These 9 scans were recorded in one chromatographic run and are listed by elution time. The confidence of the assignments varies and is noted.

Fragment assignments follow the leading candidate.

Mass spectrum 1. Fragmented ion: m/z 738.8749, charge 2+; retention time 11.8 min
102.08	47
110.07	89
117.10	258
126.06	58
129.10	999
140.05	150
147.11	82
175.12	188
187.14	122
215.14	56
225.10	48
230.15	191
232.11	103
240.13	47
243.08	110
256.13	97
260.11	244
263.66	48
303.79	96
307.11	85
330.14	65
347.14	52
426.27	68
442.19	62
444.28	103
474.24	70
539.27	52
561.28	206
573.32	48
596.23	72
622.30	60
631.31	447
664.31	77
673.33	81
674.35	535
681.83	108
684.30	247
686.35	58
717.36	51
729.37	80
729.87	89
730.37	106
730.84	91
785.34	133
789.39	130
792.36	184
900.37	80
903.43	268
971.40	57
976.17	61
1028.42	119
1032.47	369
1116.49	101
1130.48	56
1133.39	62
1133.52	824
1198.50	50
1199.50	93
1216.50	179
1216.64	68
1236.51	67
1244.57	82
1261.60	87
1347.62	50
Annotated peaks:
| m/z | ion |
|---|---|
| 175.12 | y1 |
| 187.14 | a2 |
| 215.14 | b2 |
| 230.15 | TK internal |
| 426.27 | b4-H2O |
| 444.28 | b4 |
| 474.24 | y4 |
| 561.28 | y5 |
| 573.32 | b5 |
| 622.30 | y11-H2O++ |
| 631.31 | y11++ |
| 674.35 | y6 |
| 681.83 | y12++ |
| 729.37 | precursor-H2O++ |
| 729.87 | precursor-NH3++ |
| 789.39 | y7 |
| 903.43 | y8 |
| 1032.47 | y9 |
| 1116.49 | y10-NH3 |
| 1133.52 | y10 |
| 1261.60 | y11 |
Proposed peptide: LTKTENDLSNANR at M+1, fairly high
Modifications: none; Calculated monoisotopic mass: 1474.7376 Da; Bond coverage: 10 of 12; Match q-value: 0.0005

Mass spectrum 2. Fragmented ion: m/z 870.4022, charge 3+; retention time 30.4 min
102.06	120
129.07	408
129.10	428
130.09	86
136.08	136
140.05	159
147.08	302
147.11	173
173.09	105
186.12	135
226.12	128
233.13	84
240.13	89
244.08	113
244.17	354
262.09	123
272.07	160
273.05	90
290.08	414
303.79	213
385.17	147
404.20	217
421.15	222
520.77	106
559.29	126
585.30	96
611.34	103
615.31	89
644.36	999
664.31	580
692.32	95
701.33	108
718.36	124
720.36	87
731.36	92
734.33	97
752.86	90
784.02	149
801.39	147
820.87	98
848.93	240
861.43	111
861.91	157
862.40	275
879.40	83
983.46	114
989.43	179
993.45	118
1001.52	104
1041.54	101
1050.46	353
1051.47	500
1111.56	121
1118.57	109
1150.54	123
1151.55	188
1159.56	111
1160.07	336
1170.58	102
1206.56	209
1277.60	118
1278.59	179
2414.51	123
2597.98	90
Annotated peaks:
| m/z | ion |
|---|---|
| 102.06 | a1 |
| 129.10 | y1-H2O |
| 130.09 | y1-NH3 |
| 136.08 | Imm-Y |
| 147.11 | y1 |
| 240.13 | PAA internal |
| 244.17 | y2 |
| 262.09 | a2 |
| 272.07 | b2-H2O |
| 290.08 | b2 |
| 404.20 | y3 |
| 421.15 | PYC[Carbamidomethyl] internal |
| 664.31 | y5 |
| 692.32 | b14-H2O++ |
| 820.87 | y16-NH3++ |
| 879.40 | y7 |
| 983.46 | y19++ |
| 989.43 | b10-H2O |
| 993.45 | y8 |
| 1050.46 | y9 |
| 1051.47 | y9 iso1 |
| 1150.54 | y23-H2O++ |
| 1159.56 | y23++ |
| 1160.07 | y23++ iso1 |
| 1206.56 | y11 |
| 1277.60 | y12 |
| 1278.59 | y12 iso1 |
Proposed peptide: EC[Carbamidomethyl]PAALHGNGPPQ[Deamidated]AGVGNSQPYC[Carbamidomethyl]PK at M+2, low; else EC[Carbamidomethyl]PAALHGN[Deamidated]GPPQAGVGNSQPYC[Carbamidomethyl]PK at M+2, very low; else EC[Carbamidomethyl]PAALHGNGPPQAGVGNSQPYC[Carbamidomethyl]PK at M+3, very low

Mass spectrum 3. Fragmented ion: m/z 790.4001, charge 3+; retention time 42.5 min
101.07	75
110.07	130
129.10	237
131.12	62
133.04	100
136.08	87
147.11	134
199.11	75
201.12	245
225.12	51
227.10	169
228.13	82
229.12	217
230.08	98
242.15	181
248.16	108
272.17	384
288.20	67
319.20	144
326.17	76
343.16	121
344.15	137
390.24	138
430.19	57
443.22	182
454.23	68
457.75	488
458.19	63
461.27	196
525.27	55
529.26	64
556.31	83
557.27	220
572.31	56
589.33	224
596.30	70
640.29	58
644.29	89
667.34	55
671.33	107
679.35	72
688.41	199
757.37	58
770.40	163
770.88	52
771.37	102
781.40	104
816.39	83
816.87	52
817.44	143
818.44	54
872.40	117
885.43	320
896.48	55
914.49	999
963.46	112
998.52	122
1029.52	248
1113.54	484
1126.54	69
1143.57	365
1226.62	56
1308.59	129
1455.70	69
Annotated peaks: none
Proposed peptide: no peptide assigned

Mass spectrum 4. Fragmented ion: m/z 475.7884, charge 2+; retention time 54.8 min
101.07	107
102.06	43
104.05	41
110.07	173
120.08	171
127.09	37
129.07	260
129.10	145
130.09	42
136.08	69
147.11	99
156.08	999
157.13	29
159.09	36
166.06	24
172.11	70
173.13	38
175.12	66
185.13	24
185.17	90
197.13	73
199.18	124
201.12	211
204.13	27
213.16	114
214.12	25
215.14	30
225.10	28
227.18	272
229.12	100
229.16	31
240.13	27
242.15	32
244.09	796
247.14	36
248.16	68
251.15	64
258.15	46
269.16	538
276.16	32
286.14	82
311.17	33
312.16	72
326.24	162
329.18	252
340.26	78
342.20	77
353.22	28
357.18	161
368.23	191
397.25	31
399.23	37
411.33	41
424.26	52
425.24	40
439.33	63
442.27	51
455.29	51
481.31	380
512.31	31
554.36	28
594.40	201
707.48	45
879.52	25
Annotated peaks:
| m/z | ion |
|---|---|
| 101.07 | a2 |
| 110.07 | Imm-H |
| 129.07 | b2 |
| 156.08 | y1 |
| 185.17 | LV-CO internal |
| 199.18 | LI-CO internal |
| 201.12 | DL-CO internal |
| 213.16 | LV internal |
| 227.18 | LI internal |
| 229.12 | DL internal |
| 244.09 | b3 |
| 251.15 | y2-H2O |
| 269.16 | y2 |
| 286.14 | GDL internal |
| 326.24 | ILV internal |
| 329.18 | a4 |
| 340.26 | LIL internal |
| 342.20 | DLI internal |
| 357.18 | b4 |
| 368.23 | y3 |
| 399.23 | GDLI internal |
| 439.33 | LILV internal |
| 455.29 | DLIL internal |
| 481.31 | y4 |
| 594.40 | y5 |
| 707.48 | y6 |
| 879.52 | y8 |
Proposed peptide: AGDLILVIH, high
Modifications: none; Calculated monoisotopic mass: 949.5597 Da; Bond coverage: 8 of 8; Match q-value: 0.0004

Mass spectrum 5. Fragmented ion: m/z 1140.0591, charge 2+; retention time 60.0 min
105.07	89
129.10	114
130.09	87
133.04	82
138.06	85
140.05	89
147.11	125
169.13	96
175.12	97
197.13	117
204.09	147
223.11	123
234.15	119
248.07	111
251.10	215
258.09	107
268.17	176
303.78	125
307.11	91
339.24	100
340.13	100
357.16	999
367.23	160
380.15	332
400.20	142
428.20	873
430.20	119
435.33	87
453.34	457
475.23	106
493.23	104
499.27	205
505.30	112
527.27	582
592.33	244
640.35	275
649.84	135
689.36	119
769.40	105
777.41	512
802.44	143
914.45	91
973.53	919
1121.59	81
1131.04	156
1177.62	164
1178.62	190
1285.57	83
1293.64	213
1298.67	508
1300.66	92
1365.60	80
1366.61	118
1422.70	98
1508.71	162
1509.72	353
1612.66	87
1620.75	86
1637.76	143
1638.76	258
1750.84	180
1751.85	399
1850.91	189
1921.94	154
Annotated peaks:
| m/z | ion |
|---|---|
| 129.10 | y1-H2O |
| 130.09 | y1-NH3 |
| 133.04 | a1 |
| 147.11 | y1 |
| 169.13 | PV-CO internal |
| 197.13 | PV internal |
| 234.15 | y2 |
| 258.09 | b2 |
| 268.17 | PVA internal |
| 357.16 | b3 |
| 367.23 | PVAV internal |
| 400.20 | a4 |
| 428.20 | b4 |
| 499.27 | a5 |
| 505.30 | y5 |
| 527.27 | b5 |
| 592.33 | y6 |
| 640.35 | b6 |
| 769.40 | b7 |
| 777.41 | y8 |
| 973.53 | y10 |
| 1177.62 | y12 |
| 1178.62 | y12 iso1 |
| 1508.71 | y15 |
| 1509.72 | y15 iso1 |
| 1620.75 | y16-NH3 |
| 1637.76 | y16 |
| 1638.76 | y16 iso1 |
| 1750.84 | y17 |
| 1751.85 | y17 iso1 |
Proposed peptide: C[Carbamidomethyl]PVAVLESEDGFPVGQSGTLSK at M+2, fairly high; else C[Carbamidomethyl]PVAVLESEDGFPVGQ[Deamidated]SGTLSK at M+1, very low
Modifications: carbamidomethylation on C1; Calculated monoisotopic mass: 2276.0995 Da; Bond coverage: 13 of 21; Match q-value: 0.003

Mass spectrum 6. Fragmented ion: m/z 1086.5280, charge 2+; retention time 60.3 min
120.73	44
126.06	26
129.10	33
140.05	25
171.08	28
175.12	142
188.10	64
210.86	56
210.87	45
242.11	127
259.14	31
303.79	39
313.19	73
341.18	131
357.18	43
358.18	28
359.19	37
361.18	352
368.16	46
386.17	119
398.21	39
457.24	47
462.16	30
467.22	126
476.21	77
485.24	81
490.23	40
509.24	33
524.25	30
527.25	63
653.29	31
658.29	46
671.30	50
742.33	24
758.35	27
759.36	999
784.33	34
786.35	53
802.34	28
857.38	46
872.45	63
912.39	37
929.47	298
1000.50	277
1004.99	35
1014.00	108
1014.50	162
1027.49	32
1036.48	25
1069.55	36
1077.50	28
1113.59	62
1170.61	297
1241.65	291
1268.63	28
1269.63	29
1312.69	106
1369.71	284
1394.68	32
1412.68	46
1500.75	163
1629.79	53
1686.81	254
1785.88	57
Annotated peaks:
| m/z | ion |
|---|---|
| 171.08 | P[Oxidation]G internal |
| 175.12 | y1 |
| 242.11 | P[Oxidation]GA internal |
| 341.18 | P[Oxidation]GAV internal |
| 357.18 | AVGE internal |
| 358.18 | a5 |
| 361.18 | y3 |
| 368.16 | b5-H2O |
| 386.17 | b5 |
| 398.21 | P[Oxidation]GAVG internal |
| 457.24 | a6 |
| 467.22 | b6-H2O |
| 476.21 | y4 |
| 485.24 | b6 |
| 524.25 | b7-H2O |
| 527.25 | P[Oxidation]GAVGE internal |
| 653.29 | b8-H2O |
| 671.30 | b8 |
| 784.33 | b9-H2O |
| 802.34 | b9 |
| 912.39 | b11-H2O |
| 1004.99 | y22-H2O++ |
| 1014.00 | y22++ |
| 1014.50 | y22++ iso1 |
| 1241.65 | y13 |
| 1312.69 | y14 |
| 1369.71 | y15 |
| 1500.75 | y16 |
| 1629.79 | y17 |
| 1686.81 | y18 |
| 1785.88 | y19 |
Proposed peptide: GSP[Oxidation]GAVGEMGASGLAGLPGIDGER at M+1, fairly high
Modifications: oxidation on P3; Calculated monoisotopic mass: 2170.0324 Da; Bond coverage: 11 of 23

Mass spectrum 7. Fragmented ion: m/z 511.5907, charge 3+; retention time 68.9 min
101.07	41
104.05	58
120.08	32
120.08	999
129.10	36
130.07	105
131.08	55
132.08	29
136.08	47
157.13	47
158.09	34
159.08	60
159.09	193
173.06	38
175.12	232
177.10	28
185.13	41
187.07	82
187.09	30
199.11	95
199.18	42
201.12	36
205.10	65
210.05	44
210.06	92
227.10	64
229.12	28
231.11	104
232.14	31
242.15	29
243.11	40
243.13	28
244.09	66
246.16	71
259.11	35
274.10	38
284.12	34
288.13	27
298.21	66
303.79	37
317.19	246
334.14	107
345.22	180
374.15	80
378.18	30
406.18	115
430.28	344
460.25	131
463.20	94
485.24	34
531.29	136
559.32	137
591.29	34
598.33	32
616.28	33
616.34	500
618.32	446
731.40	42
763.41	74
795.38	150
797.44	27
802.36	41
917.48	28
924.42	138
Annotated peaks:
| m/z | ion |
|---|---|
| 101.07 | Imm-Q |
| 104.05 | Imm-M |
| 158.09 | y1-NH3 |
| 159.09 | Imm-W |
| 175.12 | y1 |
| 232.14 | y2 |
| 274.10 | SAD internal |
| 345.22 | y3 |
| 374.15 | b3 |
| 460.25 | y4 |
| 531.29 | y5 |
| 618.32 | y6 |
| 731.40 | y7 |
| 802.36 | b6 |
| 917.48 | y8 |
Proposed peptide: [Carbamyl]-MAQLEWLSADLGR, fairly high
Modifications: carbamylation on the N-terminus; Calculated monoisotopic mass: 1531.7453 Da; Bond coverage: 9 of 12; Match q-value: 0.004

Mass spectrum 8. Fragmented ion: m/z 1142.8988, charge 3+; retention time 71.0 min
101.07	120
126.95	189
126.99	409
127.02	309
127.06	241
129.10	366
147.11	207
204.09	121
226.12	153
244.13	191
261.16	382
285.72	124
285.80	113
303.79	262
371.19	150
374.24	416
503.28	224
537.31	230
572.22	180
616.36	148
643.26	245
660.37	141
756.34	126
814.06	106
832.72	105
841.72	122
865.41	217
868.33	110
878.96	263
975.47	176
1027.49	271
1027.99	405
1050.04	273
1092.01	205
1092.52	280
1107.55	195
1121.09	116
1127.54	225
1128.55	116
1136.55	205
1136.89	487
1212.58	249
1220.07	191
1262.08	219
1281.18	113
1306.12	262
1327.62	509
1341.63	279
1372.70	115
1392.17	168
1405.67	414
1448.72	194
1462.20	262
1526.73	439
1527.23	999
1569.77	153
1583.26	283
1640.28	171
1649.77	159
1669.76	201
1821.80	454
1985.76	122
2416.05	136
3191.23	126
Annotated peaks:
| m/z | ion |
|---|---|
| 101.07 | Imm-Q |
| 129.10 | y1-H2O |
| 147.11 | y1 |
| 244.13 | y2-NH3 |
| 261.16 | y2 |
| 371.19 | QEL internal |
| 374.24 | y3 |
| 503.28 | y4 |
| 616.36 | y5 |
| 878.96 | y17++ |
| 1027.49 | b17++ |
| 1027.99 | b17++ iso1 |
| 1050.04 | y20++ |
| 1092.01 | b18++ |
| 1107.55 | y21++ |
| 1127.54 | b19++ |
| 1136.55 | precursor-H2O+++ |
| 1136.89 | precursor-NH3+++ |
| 1212.58 | b10 |
| 1220.07 | b22++ |
| 1262.08 | b23-NH3++ |
| 1306.12 | b24++ |
| 1327.62 | b11 |
| 1341.63 | b25++ |
| 1372.70 | y14 |
| 1405.67 | b26++ |
| 1462.20 | b27++ |
| 1526.73 | b28++ |
| 1527.23 | y28-NH3++ |
| 1583.26 | b29++ |
| 1640.28 | b30++ |
| 1669.76 | b14 |
Proposed peptide: ARQELEQELDDLNDRLDEAGGATAAQLELNK at M+1, fairly high
Modifications: none; Calculated monoisotopic mass: 3424.6706 Da; Bond coverage: 14 of 30; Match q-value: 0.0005

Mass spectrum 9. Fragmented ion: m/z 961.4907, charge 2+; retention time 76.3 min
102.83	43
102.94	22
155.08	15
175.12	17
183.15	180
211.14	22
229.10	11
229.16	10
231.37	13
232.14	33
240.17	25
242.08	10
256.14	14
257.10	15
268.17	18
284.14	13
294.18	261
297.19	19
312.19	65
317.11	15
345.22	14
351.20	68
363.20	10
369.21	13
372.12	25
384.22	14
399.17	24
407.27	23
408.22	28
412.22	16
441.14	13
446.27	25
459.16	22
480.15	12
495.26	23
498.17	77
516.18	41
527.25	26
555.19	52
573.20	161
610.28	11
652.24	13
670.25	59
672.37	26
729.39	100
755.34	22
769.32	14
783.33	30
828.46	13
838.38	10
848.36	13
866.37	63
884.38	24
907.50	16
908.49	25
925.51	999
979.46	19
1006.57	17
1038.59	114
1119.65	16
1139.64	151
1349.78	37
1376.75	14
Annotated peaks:
| m/z | ion |
|---|---|
| 155.08 | GP internal |
| 175.12 | y1 |
| 183.15 | PI-CO internal |
| 211.14 | PI internal |
| 229.10 | a2 |
| 232.14 | y2 |
| 257.10 | b2 |
| 268.17 | GPI internal |
| 294.18 | PIT-H2O internal |
| 312.19 | PIT internal |
| 317.11 | DSGG internal |
| 345.22 | y3 |
| 351.20 | PVGP internal |
| 369.21 | GPIT internal |
| 372.12 | b3 |
| 441.14 | b4-H2O |
| 446.27 | y4 |
| 459.16 | b4 |
| 498.17 | b5-H2O |
| 516.18 | b5 |
| 555.19 | b6-H2O |
| 573.20 | b6 |
| 652.24 | b7-H2O |
| 670.25 | b7 |
| 672.37 | y6 |
| 729.39 | y7 |
| 755.34 | a8 |
| 783.33 | b8 |
| 828.46 | y8 |
| 866.37 | b9-H2O |
| 884.38 | b9 |
| 907.50 | y9-H2O |
| 908.49 | y9-NH3 |
| 925.51 | y9 |
| 979.46 | b10-H2O |
| 1038.59 | y10 |
| 1139.64 | y11 |
| 1349.78 | y13 |
Proposed peptide: C[Pyro-carbamidomethyl]IDSGGPITIPVGPETLGR, medium

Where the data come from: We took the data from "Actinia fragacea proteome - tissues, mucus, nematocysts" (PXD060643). The sample comes from Actinia fragacea. Protease: trypsin. Fragmentation by HCD; spectra measured on Q Exactive HF.